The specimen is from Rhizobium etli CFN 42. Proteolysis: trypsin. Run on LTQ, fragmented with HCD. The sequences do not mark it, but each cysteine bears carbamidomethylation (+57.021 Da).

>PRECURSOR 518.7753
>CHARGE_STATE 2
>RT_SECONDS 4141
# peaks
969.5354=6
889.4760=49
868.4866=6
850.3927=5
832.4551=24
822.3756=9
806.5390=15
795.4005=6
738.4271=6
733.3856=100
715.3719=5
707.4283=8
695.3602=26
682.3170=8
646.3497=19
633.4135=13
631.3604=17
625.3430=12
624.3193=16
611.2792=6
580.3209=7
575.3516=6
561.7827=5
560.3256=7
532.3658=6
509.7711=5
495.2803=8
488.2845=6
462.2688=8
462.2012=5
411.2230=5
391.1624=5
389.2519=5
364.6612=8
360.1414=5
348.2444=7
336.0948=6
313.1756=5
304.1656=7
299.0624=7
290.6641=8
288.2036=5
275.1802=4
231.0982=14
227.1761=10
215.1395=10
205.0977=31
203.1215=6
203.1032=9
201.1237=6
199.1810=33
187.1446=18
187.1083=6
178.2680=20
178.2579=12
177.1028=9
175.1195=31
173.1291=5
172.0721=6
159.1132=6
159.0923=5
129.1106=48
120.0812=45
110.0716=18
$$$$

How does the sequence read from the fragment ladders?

Neutral precursor mass: 1035.536 Da, from m/z 518.7753 at charge 2+.

y ions, from the C-terminus, starting at water plus a proton (19.018):
y1 175.1195: +156.1017 = R
y2 288.2036: +113.0841 = L/I
y3 389.2519: +101.0483 = T
y5 646.3497: +257.0978 = a gap that fits A + W, or C(+57.02) + P, or E + Q (order open)
y6 733.3856: +87.0359 = S
y7 832.4551: +99.0695 = V
y8 889.4760: +57.0209 = G
Taking the last y ion from MH+ leaves 147.07 = F

Take a proton (1.007) as the start and read the b series from the N-terminus:
b2 205.0977: +204.0904 = a gap that fits F + G (order open)
b3 304.1656: +99.0679 = V

From these steps alone: FGVS(257.0978 Da)TLR. L stands for leucine or isoleucine, which have the same mass.

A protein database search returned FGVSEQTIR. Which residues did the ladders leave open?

EQ weighs 257.101, for the gap of 257.0978.
Calculated mass 1035.535 Da; observed 1035.536 Da.

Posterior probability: 99%
Peak assignments:
y1 175.12
y2 288.20
y3 389.25
y5 646.35
y6 733.39
y7 832.46
y8 889.48
b2 205.10
b3 304.17
y6-H2O 715.37
a2 177.10
precursor-H2O^2+ 509.77
imm. F 120.08